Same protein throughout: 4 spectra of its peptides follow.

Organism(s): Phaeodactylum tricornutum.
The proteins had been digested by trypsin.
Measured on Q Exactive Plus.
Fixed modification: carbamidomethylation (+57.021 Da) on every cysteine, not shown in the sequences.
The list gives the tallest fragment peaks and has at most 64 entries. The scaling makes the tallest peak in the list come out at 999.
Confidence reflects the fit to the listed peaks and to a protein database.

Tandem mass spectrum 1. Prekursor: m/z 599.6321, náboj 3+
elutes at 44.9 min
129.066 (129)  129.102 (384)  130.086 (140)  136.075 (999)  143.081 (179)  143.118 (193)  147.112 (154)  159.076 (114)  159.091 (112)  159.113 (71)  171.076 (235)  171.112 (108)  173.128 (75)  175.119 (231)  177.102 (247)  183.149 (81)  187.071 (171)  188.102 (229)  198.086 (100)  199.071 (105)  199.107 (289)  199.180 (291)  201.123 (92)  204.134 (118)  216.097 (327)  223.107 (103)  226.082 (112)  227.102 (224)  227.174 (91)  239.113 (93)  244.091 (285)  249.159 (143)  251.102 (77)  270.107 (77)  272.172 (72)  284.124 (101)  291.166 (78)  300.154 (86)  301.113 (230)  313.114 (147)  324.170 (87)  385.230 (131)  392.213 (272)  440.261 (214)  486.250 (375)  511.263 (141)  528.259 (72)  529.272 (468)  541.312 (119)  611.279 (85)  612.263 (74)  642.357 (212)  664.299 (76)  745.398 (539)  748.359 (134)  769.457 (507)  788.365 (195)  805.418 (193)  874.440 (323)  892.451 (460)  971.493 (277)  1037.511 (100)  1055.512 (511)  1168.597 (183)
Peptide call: NTNEGLIYSYIHTGSK
P(correct): 0.99
Peak labels: 147.112 = y1; 291.166 = y3; 392.213 = y4; 529.272 = y5; 642.357 = y6; 805.418 = y7; 892.451 = y8; 1055.512 = y9; 528.259 = y9++; 1168.597 = y10; 216.097 = b2; 129.102 = y1-H2O; 130.086 = y1-NH3; 511.263 = y5-H2O; 874.440 = y8-H2O; 1037.511 = y9-H2O; 198.086 = b2-H2O; 199.071 = b2-NH3; 313.114 = b3-NH3; 611.279 = b6-H2O; 612.263 = b6-NH3; 188.102 = a2; 143.118 = int. GL-CO; 159.076 = int. TG; 171.112 = int. GL; 187.071 = int. EG; 223.107 = int. YS-CO; 226.082 = int. NE-H2O; 239.113 = int. HT; 244.091 = int. NE; 251.102 = int. YS; 300.154 = int. EGL; 301.113 = int. NEG; 136.075 = imm. Y
Probably co-isolated: LLPEGFTPAPR, 2+, precursor 599.34. Ions: 175.119 = y1; 227.174 = b2; 272.172 = y2; 440.261 = y4; 541.312 = y5; 745.398 = y7; 971.493 = y9

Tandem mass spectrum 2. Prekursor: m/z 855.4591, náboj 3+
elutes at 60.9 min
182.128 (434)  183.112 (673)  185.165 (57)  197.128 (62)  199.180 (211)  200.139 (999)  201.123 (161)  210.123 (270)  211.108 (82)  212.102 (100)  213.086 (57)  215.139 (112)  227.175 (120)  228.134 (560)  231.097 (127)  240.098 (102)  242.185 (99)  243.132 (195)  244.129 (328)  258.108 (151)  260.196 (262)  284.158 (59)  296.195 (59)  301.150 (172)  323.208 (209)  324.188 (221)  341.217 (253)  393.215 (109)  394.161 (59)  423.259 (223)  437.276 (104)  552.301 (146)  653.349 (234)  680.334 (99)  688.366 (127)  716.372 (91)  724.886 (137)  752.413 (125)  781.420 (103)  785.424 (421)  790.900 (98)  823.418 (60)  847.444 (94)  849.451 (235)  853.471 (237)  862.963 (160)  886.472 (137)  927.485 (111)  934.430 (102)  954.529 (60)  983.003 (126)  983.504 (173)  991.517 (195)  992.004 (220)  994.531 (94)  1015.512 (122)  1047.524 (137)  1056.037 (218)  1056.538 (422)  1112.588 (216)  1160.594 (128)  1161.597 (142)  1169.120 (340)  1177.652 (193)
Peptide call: QVLLEQEYIRDPNITVTEYIK
P(correct): 0.99
Peak labels: 260.196 = y2; 423.259 = y3; 552.301 = y4; 653.349 = y5; 752.413 = y6; 853.471 = y7; 1177.652 = y10; 724.886 = y12++; 781.420 = y13++; 862.963 = y14++; 927.485 = y15++; 991.517 = y16++; 1056.037 = y17++; 1112.588 = y18++; 1169.120 = y19++; 228.134 = b2; 341.217 = b3; 242.185 = y2-H2O; 716.372 = y12-NH3++; 983.003 = y16-NH3++; 1047.524 = y17-NH3++; 1160.594 = y19-NH3++; 210.123 = b2-H2O; 211.108 = b2-NH3; 323.208 = b3-H2O; 324.188 = b3-NH3; 437.276 = b4-NH3; 823.418 = b7-NH3; 790.900 = b13-H2O++; 847.444 = b14-H2O++; 200.139 = a2; 849.451 = prec-H2O+++; 183.112 = int. TV-H2O; 197.128 = int. IT-H2O; 199.180 = int. LL-CO; 201.123 = int. TV; 212.102 = int. PN; 213.086 = int. DP; 215.139 = int. IT; 227.175 = int. LL; 231.097 = int. TE; 240.098 = int. EQ-H2O; 243.132 = int. LE; 258.108 = int. EQ; 394.161 = int. TEY; 983.504 = y16-NH3++ isotope; 1056.538 = y17++ isotope

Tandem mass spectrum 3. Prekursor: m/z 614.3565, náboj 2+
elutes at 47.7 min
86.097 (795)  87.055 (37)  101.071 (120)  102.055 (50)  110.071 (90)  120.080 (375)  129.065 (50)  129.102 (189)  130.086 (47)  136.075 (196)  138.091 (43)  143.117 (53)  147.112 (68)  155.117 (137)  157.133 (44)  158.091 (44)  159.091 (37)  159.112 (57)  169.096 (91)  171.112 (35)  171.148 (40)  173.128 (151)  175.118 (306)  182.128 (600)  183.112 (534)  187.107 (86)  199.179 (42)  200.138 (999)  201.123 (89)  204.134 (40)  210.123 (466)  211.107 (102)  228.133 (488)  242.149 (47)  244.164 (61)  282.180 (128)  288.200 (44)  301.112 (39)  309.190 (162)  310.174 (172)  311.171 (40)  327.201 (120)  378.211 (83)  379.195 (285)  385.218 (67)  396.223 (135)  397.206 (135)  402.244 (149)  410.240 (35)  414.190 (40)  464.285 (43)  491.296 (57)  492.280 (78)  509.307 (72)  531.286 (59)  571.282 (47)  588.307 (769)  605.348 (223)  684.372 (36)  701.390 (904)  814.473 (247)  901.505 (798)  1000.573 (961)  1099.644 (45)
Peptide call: QVVSILGENIR
P(correct): 0.99
Peak labels: 175.118 = y1; 288.200 = y2; 402.244 = y3; 531.286 = y4; 588.307 = y5; 701.390 = y6; 814.473 = y7; 901.505 = y8; 1000.573 = y9; 1099.644 = y10; 228.133 = b2; 327.201 = b3; 158.091 = y1-NH3; 385.218 = y3-NH3; 571.282 = y5-NH3; 492.280 = y9-NH3++; 210.123 = b2-H2O; 211.107 = b2-NH3; 309.190 = b3-H2O; 310.174 = b3-NH3; 396.223 = b4-H2O; 397.206 = b4-NH3; 509.307 = b5-H2O; 101.071 = a1; 200.138 = a2; 605.348 = prec-H2O++; 143.117 = int. LG-CO; 159.112 = int. VS-CO; 169.096 = int. VS-H2O; 171.112 = int. LG; 173.128 = int. SI-CO; 183.112 = int. SI-H2O; 187.107 = int. VS; 201.123 = int. SI; 301.112 = int. GEN; 86.097 = imm. L/I; 87.055 = imm. N; 102.055 = imm. E

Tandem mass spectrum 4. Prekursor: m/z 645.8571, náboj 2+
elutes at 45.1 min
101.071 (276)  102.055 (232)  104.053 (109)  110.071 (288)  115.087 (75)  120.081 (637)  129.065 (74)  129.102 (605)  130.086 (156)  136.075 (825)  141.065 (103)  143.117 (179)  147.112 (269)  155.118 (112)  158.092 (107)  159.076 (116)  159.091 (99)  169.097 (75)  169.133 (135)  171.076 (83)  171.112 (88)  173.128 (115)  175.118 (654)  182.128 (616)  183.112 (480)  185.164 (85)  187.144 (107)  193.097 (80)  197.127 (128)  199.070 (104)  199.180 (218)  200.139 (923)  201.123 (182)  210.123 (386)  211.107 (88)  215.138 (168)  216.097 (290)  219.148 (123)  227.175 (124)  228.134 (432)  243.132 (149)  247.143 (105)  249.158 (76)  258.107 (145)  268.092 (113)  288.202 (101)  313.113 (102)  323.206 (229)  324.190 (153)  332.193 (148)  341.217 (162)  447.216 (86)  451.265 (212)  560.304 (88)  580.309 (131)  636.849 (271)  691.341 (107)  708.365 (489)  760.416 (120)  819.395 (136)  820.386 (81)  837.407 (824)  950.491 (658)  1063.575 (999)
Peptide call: QVLLEQEYIR
P(correct): 0.99
Peak labels: 175.118 = y1; 288.202 = y2; 451.265 = y3; 580.309 = y4; 708.365 = y5; 837.407 = y6; 950.491 = y7; 1063.575 = y8; 228.134 = b2; 341.217 = b3; 158.092 = y1-NH3; 691.341 = y5-NH3; 819.395 = y6-H2O; 820.386 = y6-NH3; 210.123 = b2-H2O; 211.107 = b2-NH3; 323.206 = b3-H2O; 324.190 = b3-NH3; 101.071 = a1; 200.139 = a2; 636.849 = prec-H2O++; 199.180 = int. LL-CO; 215.138 = int. LE-CO; 227.175 = int. LL; 243.132 = int. LE; 258.107 = int. EQ; 102.055 = imm. E; 136.075 = imm. Y

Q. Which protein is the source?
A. Elongation factor Ts, chloroplastic (tsf, Q9TK50).

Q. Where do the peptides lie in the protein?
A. NTNEGLIYSYIHTGSK (57-72), QVLLEQEYIR (158-167), QVLLEQEYIRDPNITVTEYIK (158-178), QVVSILGENIR (179-189).

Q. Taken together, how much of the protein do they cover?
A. Coverage 24% (48/202 residues).